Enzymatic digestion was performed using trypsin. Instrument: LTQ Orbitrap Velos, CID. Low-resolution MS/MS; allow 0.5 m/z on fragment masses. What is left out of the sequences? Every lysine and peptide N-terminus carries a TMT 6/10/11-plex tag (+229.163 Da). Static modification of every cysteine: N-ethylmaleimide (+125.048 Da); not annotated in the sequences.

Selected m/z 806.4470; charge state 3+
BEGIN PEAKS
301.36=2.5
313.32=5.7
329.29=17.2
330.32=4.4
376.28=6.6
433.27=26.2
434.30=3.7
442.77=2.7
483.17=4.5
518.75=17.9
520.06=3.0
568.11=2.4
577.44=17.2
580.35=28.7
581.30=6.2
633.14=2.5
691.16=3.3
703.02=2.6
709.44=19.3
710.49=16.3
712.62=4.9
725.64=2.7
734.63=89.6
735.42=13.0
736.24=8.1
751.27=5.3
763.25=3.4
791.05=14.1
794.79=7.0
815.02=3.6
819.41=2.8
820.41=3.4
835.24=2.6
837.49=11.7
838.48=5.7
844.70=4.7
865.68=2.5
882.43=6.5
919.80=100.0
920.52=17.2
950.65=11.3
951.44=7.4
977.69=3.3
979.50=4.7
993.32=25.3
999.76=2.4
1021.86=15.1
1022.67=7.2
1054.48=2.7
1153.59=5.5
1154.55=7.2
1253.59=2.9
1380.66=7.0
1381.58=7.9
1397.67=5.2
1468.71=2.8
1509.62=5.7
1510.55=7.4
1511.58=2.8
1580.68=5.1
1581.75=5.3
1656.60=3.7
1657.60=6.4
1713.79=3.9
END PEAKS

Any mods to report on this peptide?
No, there is none to report.

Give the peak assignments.
  376.28 y1
  433.27 y2
  580.35 y3
  709.44 y4
  837.49 y5
  950.65 y6
  633.14 y9 2+
  329.29 b1
  882.43 b6
  1054.48 b8
  1153.59 b9
  577.44 b9 2+
  734.63 b12 2+
  791.05 b13 2+
  919.80 b15 2+
  993.32 b16 2+
  1021.86 b17 2+
  819.41 y5-H2O
  820.41 y5-NH3
  301.36 a1
  434.30 y2 iso1
  581.30 y3 iso1
  838.48 y5 iso1

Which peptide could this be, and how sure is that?
VPPEVMTAVDQALQEFGK - 99%

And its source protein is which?
Peroxisomal 2,4-dienoyl-CoA reductase [(3E)-enoyl-CoA-producing] (Decr2, Q9WV68), residues 89 to 106.

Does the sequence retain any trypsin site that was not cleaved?
Missed cleavages: none.

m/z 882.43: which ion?
m/z 882.43 is due to b6, that is, the first 6 residues (VPPEVM), charge 1+.